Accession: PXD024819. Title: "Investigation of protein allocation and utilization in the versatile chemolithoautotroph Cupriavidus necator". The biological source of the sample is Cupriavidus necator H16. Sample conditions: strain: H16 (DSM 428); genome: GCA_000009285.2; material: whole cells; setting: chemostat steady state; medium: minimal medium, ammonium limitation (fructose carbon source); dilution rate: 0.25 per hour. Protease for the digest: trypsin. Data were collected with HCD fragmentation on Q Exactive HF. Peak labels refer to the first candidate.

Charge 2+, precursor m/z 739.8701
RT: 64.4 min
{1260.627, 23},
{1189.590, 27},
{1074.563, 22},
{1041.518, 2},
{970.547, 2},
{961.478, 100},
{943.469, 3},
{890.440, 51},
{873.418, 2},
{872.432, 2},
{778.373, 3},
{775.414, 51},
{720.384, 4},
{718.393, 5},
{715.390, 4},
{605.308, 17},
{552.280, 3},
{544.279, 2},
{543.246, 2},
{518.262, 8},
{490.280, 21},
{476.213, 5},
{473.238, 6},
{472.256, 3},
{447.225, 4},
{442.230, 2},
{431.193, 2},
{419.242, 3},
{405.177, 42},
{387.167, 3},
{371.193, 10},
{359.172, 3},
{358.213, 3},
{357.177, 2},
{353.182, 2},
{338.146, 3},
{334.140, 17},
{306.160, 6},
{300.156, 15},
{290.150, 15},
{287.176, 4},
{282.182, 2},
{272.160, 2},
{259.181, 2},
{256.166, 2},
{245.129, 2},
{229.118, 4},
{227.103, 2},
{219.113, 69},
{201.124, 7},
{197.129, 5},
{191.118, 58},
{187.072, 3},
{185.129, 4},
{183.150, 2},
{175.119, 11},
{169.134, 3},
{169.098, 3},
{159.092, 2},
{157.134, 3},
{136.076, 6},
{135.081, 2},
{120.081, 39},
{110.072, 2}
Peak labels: 175.119 (y1 +R), 306.160 (y2 +M), 419.242 (y3 +L), 490.280 (y4 +A), 605.308 (y5 +D), 718.393 (y6 +I), 775.414 (y7 +G), 890.440 (y8 +D), 961.478 (y9 +A), 1074.563 (y10 +I), 1189.590 (y11 +D), 1260.627 (y12 +A), 219.113 (b2 +AF), 290.150 (b3 +A), 405.177 (b4 +D), 518.262 (b5 +I), 872.432 (y8-H2O), 873.418 (y8-NH3), 943.469 (y9-H2O), 387.167 (b4-H2O), 191.118 (a2), 157.134 (IA-CO internal), 185.129 (IA internal), 187.072 (AD internal), 201.124 (DI-CO internal), 229.118 (DI internal), 300.156 (ADI internal), 334.140 (FAD internal), 357.177 (IADG internal), 371.193 (ADIA internal), 431.193 (DALM internal), 447.225 (FADI internal), 120.081 (imm F)
ID: AFADIADGIDALMR
Match confidence: confident, 99%
Molecular formula: C64H103N17O21S; Theoretical neutral mass: 1477.7235 Da; Precursor mass error: +1.4 ppm; Explained intensity: 88%; Stretches of unproven order: A1-F2